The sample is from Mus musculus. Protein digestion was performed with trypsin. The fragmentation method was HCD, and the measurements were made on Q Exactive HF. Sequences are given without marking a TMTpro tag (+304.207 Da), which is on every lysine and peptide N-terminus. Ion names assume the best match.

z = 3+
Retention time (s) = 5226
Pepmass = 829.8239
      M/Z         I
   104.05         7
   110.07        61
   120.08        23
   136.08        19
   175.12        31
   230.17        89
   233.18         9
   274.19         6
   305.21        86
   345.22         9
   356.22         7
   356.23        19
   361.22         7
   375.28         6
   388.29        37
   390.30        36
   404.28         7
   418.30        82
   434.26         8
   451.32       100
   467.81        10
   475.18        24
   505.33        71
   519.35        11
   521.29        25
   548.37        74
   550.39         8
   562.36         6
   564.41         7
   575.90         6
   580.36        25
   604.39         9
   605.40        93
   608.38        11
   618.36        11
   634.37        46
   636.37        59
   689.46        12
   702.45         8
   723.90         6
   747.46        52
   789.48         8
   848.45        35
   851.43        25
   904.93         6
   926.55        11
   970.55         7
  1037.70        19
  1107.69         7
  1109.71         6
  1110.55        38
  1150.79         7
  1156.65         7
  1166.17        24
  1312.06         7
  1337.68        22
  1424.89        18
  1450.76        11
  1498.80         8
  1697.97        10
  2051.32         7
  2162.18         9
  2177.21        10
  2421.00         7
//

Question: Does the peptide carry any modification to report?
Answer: No modification to report.

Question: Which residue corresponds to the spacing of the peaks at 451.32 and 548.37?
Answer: The spacing comes out at 97.05. That corresponds to proline (P), residue mass 97.05.

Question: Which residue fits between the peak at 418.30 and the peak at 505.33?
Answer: The spacing of 87.03 matches serine (S), whose residue mass is 87.03.

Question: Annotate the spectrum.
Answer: y_1 (451.32), y_3 (605.40), whole tag (305.21), b_1 (418.30), y_2 (548.37), b_2 (505.33), b_3 (636.37), b_7 (1110.55), a_1 (390.30), b_5 (848.45), int. PDFD (475.18), immonium F (120.08), b_9 (1337.68), y_4 (1037.70), y_7^2 (689.46), y_4^2 (519.35), y_11^2 (926.55), b_3-18 (618.36), a_3 (608.38), b_10 (1450.76), b_12^2 (970.55), immonium M (104.05), y_5 (1150.79), y_5^2 (575.90)

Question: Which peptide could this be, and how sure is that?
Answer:
1. ISMPDFDLNLKGPK - confident